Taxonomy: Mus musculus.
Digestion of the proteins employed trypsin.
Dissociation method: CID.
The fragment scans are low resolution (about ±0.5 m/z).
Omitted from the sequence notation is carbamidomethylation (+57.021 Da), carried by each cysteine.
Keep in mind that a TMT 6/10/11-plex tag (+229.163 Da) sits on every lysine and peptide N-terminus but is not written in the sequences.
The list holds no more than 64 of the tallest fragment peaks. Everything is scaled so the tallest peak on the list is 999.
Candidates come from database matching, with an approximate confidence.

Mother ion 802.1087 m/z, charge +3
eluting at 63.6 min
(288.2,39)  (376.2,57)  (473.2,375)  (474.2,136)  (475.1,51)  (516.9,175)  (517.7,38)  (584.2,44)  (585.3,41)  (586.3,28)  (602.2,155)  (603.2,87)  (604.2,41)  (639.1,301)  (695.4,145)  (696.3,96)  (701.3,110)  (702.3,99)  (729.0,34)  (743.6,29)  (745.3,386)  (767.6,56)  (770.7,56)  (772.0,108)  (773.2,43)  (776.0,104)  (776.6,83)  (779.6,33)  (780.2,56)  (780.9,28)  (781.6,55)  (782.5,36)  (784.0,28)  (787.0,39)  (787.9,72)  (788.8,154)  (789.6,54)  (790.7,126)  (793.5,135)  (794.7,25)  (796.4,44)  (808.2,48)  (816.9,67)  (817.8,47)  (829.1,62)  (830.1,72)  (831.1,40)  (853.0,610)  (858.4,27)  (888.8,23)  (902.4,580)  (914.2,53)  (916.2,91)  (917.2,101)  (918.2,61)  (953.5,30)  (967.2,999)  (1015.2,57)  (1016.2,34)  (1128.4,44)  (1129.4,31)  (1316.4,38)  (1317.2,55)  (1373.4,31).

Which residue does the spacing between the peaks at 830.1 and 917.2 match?
The two peaks differ by 87.1; this matches serine (S), residue mass 87.0.

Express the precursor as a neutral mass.
M = (m/z − 1.00728) × 3 = 2403.304 Da.

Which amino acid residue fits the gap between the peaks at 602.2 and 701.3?
With a residue mass of 99.1, valine (V) matches the gap of 99.1.

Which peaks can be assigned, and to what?
376.2 → y1 +K
473.2 → y2 +P
602.2 → y3 +E
701.3 → y4 +V
772.0 → y5 +A
829.1 → y6 +G
916.2 → y7 +S
1128.4 → y9 +IV
830.1 → b5
917.2 → b6 +S
516.9 → b7++ +D
639.1 → b9++ +ED
695.4 → b10++ +I
745.3 → b11++ +V
788.8 → b12++ +S
816.9 → b13++ +G
902.4 → b15++ +AV
474.2 → y2 13C
773.2 → y5 13C
831.1 → b5 13C
918.2 → b6 13C
1129.4 → y9 13C

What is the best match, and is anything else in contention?
RVTFPSDEDIVSGAVEPK
Probability: 0.99
Alternatives: none close

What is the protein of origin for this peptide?
Protein phosphatase 1 regulatory subunit 37 (Ppp1r37, Q8BKR5), residues 51 to 68.

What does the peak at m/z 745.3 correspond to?
Ion: b11++. m/z: 745.3. Corresponds to the first 11 residues (RVTFPSDEDIV), charge 2+.

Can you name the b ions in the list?
b5, b6, b7, b9, b10, b11, b12, b13 and b15.